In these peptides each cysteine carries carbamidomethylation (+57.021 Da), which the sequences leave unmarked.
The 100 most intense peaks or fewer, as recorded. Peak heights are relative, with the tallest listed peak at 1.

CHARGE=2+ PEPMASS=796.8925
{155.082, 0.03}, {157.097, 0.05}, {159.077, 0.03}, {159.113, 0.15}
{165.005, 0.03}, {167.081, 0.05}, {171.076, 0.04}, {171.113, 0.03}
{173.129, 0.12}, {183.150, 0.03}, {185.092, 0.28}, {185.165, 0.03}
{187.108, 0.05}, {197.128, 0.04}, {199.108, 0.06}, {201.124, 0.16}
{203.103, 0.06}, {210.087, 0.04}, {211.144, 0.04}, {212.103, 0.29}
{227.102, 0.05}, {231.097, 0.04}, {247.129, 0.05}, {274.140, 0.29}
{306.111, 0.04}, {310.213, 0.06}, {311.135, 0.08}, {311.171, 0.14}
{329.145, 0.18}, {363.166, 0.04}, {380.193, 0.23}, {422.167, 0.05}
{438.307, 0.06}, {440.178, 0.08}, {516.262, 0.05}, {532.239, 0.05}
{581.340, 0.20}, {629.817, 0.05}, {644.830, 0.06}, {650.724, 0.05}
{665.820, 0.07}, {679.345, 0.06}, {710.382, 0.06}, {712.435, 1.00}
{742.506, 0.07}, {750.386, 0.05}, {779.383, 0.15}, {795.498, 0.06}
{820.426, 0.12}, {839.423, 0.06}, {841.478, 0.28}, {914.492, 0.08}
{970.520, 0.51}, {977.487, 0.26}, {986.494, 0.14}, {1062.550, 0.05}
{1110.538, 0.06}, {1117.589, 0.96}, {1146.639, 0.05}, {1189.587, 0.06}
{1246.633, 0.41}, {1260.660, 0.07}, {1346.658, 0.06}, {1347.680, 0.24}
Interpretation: GSTTEFEEPRVIDL (very high)
Monoisotopic mass: 1591.7730 Da | Error: -1.6 ppm | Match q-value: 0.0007 | From protein: Alpha-2-macroglobulin receptor-associated protein (Lrpap1, P55302) | Organism: Mus musculus | Residues whose order the peaks leave open: G1-T3, P9-I12, D13-L14
Labelled peaks:
* 247.129 = y2 +DL
* 712.435 = y6
* 841.478 = y7 +E
* 970.520 = y8 +E
* 1117.589 = y9 +F
* 1246.633 = y10 +E
* 1347.680 = y11 +T
* 1346.658 = b12
* 329.145 = b4-H2O
* 185.092 = int TT-H2O
* 199.108 = int EP-CO
* 203.103 = int TT
* 227.102 = int EP
* 231.097 = int TE
* 581.340 = int PRVID

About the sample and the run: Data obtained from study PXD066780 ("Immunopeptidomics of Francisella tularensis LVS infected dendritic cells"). The workflow contained no protease digestion step. Analysis was carried out on Q Exactive.